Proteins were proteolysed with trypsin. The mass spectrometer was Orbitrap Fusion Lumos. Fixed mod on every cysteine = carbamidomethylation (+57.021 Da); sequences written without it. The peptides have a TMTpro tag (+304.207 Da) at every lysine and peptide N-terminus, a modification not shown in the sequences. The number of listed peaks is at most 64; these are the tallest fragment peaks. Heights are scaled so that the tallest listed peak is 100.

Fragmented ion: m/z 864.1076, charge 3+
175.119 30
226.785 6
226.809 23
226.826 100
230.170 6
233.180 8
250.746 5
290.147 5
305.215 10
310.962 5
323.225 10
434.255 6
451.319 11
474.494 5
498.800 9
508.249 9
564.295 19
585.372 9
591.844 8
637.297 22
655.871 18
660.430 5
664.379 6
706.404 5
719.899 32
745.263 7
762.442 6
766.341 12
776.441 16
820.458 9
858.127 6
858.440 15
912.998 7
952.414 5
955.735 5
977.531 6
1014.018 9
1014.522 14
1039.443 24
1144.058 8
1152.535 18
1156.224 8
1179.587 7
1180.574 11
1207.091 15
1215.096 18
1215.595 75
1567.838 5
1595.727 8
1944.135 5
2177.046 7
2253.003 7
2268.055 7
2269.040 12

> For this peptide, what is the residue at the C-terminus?
Residue: arginine (R).

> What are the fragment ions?
| m/z | ion |
|---|---|
| 175.119 | y1 |
| 290.147 | y2 |
| 508.249 | y4 |
| 637.297 | y5 |
| 766.341 | y6 |
| 952.414 | y7 |
| 1039.443 | y8 |
| 1152.535 | y9 |
| 1014.018 | y13++ |
| 564.295 | b3 |
| 498.800 | b4++ |
| 591.844 | b5++ |
| 655.871 | b6++ |
| 719.899 | b7++ |
| 776.441 | b8++ |
| 912.998 | b10++ |
| 977.531 | b11++ |
| 858.440 | prec-NH3+++ |
| 305.215 | tag ion |
| 1014.522 | y13++ M+1 |

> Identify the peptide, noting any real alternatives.
GSDKWQQISWEEAFDR - 99%